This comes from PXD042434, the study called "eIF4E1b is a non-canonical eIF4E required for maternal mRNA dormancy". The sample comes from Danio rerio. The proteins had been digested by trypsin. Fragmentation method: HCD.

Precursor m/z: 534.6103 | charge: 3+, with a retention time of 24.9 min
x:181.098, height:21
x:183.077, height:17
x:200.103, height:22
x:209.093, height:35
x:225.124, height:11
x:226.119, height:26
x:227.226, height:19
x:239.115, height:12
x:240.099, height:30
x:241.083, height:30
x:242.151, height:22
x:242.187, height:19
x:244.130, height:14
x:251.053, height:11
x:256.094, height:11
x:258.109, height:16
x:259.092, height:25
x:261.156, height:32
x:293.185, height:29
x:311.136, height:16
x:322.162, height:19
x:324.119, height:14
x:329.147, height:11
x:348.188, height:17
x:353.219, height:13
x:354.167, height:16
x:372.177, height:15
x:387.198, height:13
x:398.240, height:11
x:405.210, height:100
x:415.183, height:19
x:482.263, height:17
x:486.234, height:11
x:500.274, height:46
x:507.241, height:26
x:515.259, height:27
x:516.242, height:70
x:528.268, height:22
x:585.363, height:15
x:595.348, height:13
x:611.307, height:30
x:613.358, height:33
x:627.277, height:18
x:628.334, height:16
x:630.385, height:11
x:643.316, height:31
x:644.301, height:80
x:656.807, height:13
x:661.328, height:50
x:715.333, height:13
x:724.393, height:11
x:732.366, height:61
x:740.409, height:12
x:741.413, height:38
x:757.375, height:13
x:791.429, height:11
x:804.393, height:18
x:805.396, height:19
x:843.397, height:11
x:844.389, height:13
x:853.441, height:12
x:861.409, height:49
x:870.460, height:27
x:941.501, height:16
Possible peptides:
1) LKEELQEAQQGSNK (near certain, 99%)
Modifications: none | Chemical formula: C66H112N20O26 | Calculated monoisotopic mass: 1600.8057 Da | Bonds covered: 9 of 13 | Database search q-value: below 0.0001 | Protein's organism: Danio rerio | Precursor neutral mass: 1600.809 Da | Stretches of unproven order: L1-K2, N13-K14
Explained peaks:
ion	m/z
y2	261.16
y3	348.19
y4	405.21
y6	661.33
y7	732.37
y8	861.41
b2	242.19
b4	500.27
b5	613.36
b6	741.41
b7	870.46
b8	941.50
y2-NH3	244.13
y4-H2O	387.20
y5-H2O	515.26
y5-NH3	516.24
y6-H2O	643.32
y6-NH3	644.30
y6-H2O++	322.16
y7-NH3	715.33
y8-H2O	843.40
y8-NH3	844.39
y9-H2O++	486.23
b3-H2O	353.22
b4-H2O	482.26
b5-H2O	595.35
b6-NH3	724.39
b7-NH3	853.44
a5	585.36
int. AQ	200.10
int. QE-H2O	240.10
int. EE-H2O	241.08
int. LQ	242.15
int. QE	258.11
int. EE	259.09
int. QEA-H2O	311.14
int. QEA	329.15
int. EEL-H2O	354.17
int. EEL	372.18